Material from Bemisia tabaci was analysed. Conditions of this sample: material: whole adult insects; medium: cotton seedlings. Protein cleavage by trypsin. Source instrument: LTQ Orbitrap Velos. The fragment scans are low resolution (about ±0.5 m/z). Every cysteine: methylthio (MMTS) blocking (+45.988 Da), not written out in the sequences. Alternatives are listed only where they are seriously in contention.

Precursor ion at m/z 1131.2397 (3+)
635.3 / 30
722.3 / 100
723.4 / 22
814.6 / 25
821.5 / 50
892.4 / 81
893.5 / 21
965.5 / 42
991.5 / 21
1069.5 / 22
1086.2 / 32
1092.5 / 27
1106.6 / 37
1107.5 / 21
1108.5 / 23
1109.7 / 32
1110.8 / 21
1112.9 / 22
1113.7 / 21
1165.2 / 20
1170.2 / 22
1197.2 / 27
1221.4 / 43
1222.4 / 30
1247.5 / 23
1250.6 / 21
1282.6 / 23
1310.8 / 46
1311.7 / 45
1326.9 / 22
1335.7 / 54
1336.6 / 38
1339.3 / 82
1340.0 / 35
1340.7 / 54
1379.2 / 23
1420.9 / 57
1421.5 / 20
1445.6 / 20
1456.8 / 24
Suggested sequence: LKPPFPADIGVFGCPTTVANVETVAVSPTICR
Confidence: 90%
Alternatives: none found
PTMs: only the fixed ones
Formula: C151H243N37O43S4
Monoisotopic mass: 3390.6848 Da
Source protein: NADH dehydrogenase [ubiquinone] flavoprotein 1, mitochondrial (BEMITA_LOCUS1624, A0A9P0A0Z5)
Taxon: Bemisia tabaci
Measured neutral mass: 3390.697 Da
Order not fixed by the main ion series: L1-F12, G13-V21, P28-R32
Fragment ions:
635.3  y5
722.3  y6
723.4  y6 M+1
821.5  y7
892.4  y8
893.5  y8 M+1
991.5  y9
1086.2  b21++
1092.5  y10
1221.4  y11
1222.4  y11 M+1
1250.6  b24++
1282.6  b12
1326.9  b26-H2O++
1335.7  b26++
1379.2  b27++